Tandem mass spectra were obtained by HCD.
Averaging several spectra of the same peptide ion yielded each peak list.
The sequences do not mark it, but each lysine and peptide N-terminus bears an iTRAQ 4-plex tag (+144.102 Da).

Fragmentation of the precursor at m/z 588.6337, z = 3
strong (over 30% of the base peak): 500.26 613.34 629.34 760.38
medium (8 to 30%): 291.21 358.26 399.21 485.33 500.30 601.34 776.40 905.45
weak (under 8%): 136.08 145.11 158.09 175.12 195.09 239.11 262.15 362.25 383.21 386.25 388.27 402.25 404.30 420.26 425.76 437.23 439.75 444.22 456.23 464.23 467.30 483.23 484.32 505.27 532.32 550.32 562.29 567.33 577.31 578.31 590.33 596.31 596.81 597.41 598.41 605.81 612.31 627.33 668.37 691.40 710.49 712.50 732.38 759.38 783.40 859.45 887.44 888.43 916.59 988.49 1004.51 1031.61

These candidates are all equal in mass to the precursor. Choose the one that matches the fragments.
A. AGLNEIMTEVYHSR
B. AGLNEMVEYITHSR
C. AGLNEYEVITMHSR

The answer is B, AGLNEMVEYITHSR.

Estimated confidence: 99%
Ions assigned: 136.08: imm. Y; 145.11: tag ion; 158.09: y1-NH3; 175.12: y1; 239.11: int. TH; 262.15: y2; 358.26: a3; 386.25: b3; 399.21: y3; 444.22: y7-H2O²⁺; 483.23: y4-NH3; 500.26: y4; 500.30: b4; 505.27: int. VEYI; 596.31: y5-NH3; 601.34: a5; 612.31: b5-NH3; 613.34: y5; 629.34: b5; 732.38: a6; 759.38: y6-NH3; 760.38: b6; 776.40: y6; 859.45: b7; 887.44: y7-H2O; 888.43: y7-H2O M+1; 905.45: y7; 988.49: b8; 1004.51: y8